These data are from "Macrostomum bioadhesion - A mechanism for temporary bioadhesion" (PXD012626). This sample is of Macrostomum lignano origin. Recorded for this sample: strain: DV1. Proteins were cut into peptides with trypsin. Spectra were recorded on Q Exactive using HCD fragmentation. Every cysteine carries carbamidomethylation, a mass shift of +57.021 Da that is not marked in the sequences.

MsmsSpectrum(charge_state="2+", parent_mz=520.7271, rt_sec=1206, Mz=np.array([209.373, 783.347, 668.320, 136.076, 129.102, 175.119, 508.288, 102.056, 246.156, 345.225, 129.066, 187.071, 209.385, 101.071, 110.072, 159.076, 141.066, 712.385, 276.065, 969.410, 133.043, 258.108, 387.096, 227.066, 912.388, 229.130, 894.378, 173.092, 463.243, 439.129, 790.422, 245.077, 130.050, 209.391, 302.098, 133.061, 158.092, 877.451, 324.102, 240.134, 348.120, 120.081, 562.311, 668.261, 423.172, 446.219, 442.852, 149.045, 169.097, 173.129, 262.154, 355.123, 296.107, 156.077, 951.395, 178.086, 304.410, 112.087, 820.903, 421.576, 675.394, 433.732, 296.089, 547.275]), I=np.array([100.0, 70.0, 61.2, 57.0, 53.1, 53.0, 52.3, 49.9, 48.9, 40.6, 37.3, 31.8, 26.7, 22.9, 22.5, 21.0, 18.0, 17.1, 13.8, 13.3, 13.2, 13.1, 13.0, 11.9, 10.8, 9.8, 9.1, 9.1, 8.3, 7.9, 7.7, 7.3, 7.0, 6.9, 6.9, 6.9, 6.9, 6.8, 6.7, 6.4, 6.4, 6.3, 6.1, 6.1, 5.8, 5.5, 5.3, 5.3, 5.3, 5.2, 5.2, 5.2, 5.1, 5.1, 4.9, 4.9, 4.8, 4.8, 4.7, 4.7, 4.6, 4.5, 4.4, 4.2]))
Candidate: AGEDCYVAR
How sure: very high, 99%
Other candidates: none found
Modifications: only the fixed ones; Theoretical neutral mass: 1039.4393 Da; Mass error: +0.3 ppm; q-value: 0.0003; Protein: Uncharacterized protein (BOX15_Mlig012514g1, A0A267FQT9); Measured neutral mass: 1039.440 Da
Explained peaks:
175.12	y1
246.16	y2
345.23	y3
508.29	y4
668.32	y5
783.35	y6
912.39	y7
969.41	y8
129.07	b2
258.11	b3
158.09	y1-NH3
229.13	y2-NH3
894.38	y7-H2O
951.40	y8-H2O
355.12	b4-H2O
101.07	a2
159.08	GE-CO internal
187.07	GE internal
227.07	ED-H2O internal
245.08	ED internal
276.07	DC internal
296.11	CY-CO internal
302.10	GED internal
324.10	CY internal
423.17	CYV internal
439.13	DCY internal
102.06	imm E
112.09	imm R-NH3
133.04	imm C(cam)
136.08	imm Y
Further peaks fit a co-eluting peptide: YSDLVCKR (2+, m/z 520.76): y3 463.24, y4 562.31, y5 675.39, y6 790.42, y7 877.45